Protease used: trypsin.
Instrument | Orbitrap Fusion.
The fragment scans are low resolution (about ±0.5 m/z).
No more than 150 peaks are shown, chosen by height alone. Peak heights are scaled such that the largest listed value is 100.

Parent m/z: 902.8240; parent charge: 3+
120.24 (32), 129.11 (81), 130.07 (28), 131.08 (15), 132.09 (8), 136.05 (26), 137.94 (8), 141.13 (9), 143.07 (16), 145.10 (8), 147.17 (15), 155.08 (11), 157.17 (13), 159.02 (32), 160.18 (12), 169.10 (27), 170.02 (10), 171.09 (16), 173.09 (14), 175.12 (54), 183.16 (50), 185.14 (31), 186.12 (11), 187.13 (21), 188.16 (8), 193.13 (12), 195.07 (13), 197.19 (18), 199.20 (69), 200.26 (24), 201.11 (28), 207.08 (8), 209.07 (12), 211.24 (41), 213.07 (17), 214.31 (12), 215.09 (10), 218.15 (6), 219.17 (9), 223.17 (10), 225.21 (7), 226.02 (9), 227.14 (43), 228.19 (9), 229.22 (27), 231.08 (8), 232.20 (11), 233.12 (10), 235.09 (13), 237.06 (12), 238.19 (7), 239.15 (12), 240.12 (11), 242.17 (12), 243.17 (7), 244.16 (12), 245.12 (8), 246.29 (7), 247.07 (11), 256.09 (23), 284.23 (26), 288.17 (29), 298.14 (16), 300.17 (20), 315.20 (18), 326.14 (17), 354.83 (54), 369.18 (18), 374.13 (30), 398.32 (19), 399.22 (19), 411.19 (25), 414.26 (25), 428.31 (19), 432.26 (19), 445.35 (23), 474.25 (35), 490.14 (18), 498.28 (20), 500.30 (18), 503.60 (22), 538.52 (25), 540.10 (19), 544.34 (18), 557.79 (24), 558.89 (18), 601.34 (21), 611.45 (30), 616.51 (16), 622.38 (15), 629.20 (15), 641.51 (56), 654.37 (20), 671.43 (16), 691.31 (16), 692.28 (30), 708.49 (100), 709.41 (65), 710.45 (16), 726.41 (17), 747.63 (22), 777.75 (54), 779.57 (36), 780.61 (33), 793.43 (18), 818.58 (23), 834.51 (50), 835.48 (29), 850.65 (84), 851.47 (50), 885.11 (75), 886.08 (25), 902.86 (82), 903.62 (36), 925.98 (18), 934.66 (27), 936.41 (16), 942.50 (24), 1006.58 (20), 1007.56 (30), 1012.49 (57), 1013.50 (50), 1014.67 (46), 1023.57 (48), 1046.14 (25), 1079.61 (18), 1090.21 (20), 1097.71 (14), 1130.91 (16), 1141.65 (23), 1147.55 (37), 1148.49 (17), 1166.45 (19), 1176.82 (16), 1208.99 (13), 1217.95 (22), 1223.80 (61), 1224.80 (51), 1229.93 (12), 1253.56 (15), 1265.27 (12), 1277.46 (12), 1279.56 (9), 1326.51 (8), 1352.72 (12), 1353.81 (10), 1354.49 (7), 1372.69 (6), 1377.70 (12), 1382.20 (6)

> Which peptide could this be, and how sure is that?
LIADKM[Oxidation]FDEFKEPLYAAPPLLLR [99%]

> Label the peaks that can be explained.
120.24: immonium F, 136.05: immonium Y, 145.10: y2 2+, 157.17: y1-H2O, 175.12: y1, 199.20: a2, 227.14: b2, 288.17: y2, 298.14: b3, 354.83: y6 2+, 611.45: y5, 708.49: y6, 779.57: y7, 850.65: y8, 851.47: y8 M+1, 1079.61: b9, 1147.55: y19 2+, 1223.80: y11, 1224.80: y11 M+1, 1352.72: y12, 1353.81: y12 M+1, 1354.49: b11